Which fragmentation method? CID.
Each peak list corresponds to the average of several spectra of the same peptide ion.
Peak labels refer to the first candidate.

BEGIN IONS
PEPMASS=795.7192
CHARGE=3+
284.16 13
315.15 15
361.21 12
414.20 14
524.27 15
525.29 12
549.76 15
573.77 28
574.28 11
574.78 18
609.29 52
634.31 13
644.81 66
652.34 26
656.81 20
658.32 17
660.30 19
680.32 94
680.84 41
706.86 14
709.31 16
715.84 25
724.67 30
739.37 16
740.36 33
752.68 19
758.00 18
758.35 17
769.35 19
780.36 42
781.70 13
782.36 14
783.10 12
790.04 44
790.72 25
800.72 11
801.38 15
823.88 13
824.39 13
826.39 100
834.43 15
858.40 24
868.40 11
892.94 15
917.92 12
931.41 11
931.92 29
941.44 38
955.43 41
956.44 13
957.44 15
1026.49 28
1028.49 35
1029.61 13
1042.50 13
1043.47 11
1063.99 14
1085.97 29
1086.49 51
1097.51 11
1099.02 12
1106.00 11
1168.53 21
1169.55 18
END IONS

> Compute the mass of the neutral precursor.
Computed: 2384.136 Da. Method: (m/z − 1.00728) × 3.

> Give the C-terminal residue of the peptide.
Arginine, R.

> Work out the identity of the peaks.
y3 +VSR = 361.21, y4 +Y = 524.27, y5 +Q = 652.34, y6 +S = 739.37, y7 +S = 826.39, y8 +E = 955.43, y9 +A = 1026.49, y10 +A = 1097.51, y11 +A = 1168.53, y17++ = 892.94, y18++ +P = 941.44, y20++ +DS = 1042.50, y21++ +S = 1085.97, y22+++ +T = 758.00, b11++ = 573.77, b12++ +A = 609.29, b13++ +A = 644.81, b14++ +A = 680.32, b15++ +A = 715.84, b16++ +E = 780.36, b17++ +S = 823.88, b19++ +SQ = 931.41, b22++ +YVS = 1106.00, y5-H2O = 634.31, b3-H2O = 284.16, b15-H2O++ = 706.86, b18-H2O++ = 858.40, prec-NH3+++ = 790.04, y22+++ iso1 = 758.35, b17++ iso1 = 824.39, y8 iso1 = 956.44, y8 iso2 = 957.44, y11 iso1 = 1169.55

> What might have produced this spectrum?
LTSDSPTHVHAAAAAESSQYVSR, 99%